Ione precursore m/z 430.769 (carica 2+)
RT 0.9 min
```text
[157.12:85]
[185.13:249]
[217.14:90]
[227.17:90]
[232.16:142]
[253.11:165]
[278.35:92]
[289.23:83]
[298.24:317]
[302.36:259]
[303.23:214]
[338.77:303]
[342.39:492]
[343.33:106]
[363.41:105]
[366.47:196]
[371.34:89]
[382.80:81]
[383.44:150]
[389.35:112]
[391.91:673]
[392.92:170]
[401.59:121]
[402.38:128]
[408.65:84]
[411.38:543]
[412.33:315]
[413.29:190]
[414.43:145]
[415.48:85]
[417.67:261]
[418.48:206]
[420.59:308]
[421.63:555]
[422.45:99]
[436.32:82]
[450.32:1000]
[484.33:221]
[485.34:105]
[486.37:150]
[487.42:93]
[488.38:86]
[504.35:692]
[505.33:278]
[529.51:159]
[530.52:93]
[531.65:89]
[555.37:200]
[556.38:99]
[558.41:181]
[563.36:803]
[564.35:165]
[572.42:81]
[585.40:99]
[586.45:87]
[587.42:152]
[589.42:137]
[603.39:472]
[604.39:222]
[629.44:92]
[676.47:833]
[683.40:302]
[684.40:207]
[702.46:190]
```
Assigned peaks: y2 +GR 232.16; y3 +A 303.23; y4 +F 450.32; y5 +L 563.36; y6 +I 676.47; y6^2 338.77; b2 +LA 185.13; b3 +I 298.24; b4 +L 411.38; b5 +F 558.41; b6 +A 629.44; y1-H2O or a2 157.12; precursor-H2O^2 421.63; y5+i 564.35
Rank 1: LAILFAGR, probability 0.95
Mods: none
Monoisotopic mass: 859.5280 Da
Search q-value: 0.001
Measured neutral mass: 859.523 Da
Stretches of unproven order: L1-A2, G7-R8

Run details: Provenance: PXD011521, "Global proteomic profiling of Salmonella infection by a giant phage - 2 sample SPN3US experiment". Digested with trypsin. Spectra were acquired on LTQ Orbitrap Velos. Low-resolution MS/MS; allow 0.5 m/z on fragment masses.